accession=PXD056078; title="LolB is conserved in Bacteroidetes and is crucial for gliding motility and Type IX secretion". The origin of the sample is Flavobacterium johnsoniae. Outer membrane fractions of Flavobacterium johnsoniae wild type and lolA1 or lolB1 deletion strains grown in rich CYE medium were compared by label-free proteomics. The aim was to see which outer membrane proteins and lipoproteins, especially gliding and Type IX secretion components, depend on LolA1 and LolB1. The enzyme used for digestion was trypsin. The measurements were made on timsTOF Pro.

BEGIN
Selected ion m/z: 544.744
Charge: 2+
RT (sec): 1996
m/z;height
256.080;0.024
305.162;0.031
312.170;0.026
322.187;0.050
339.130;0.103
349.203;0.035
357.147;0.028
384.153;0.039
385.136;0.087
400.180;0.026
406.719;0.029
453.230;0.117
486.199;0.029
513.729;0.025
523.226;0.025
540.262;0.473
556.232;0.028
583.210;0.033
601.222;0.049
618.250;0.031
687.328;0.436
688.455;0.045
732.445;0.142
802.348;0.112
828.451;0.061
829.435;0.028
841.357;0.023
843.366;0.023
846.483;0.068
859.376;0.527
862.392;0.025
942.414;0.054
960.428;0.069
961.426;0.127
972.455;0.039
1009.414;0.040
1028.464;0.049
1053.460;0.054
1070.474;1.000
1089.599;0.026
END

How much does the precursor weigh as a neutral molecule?
Taking the proton mass 1.00728 off the m/z and then multiplying by 2 gives 1087.473 Da.

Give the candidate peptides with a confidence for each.
QTGDFSMFR
Assignment confidence: 99%

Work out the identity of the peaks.
y(2) at 322.187 | y(3) at 453.230 | y(4) at 540.262 | y(5) at 687.328 | y(6) at 802.348 | y(7) at 859.376 | y(8) at 960.428 | y(2)-NH3 at 305.162 | y(4)-NH3 at 523.226 | y(7)-H2O at 841.357 | y(8)-H2O at 942.414 | b(4)-H2O at 384.153 | b(4)-NH3 at 385.136 | b(6)-H2O at 618.250

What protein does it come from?
Dipeptidyl-peptidase (SAMN05444388_103407, A0A1M5LBB3), residues 217 to 225; the same sequence is also encoded elsewhere (other genes: 1).

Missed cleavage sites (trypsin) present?
No site was missed.

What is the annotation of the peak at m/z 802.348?
m/z 802.348 is due to y(6), that is, the last 6 residues (DFSMFR), charge 1+.

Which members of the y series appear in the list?
y2, y3, y4, y5, y6, y7 and y8.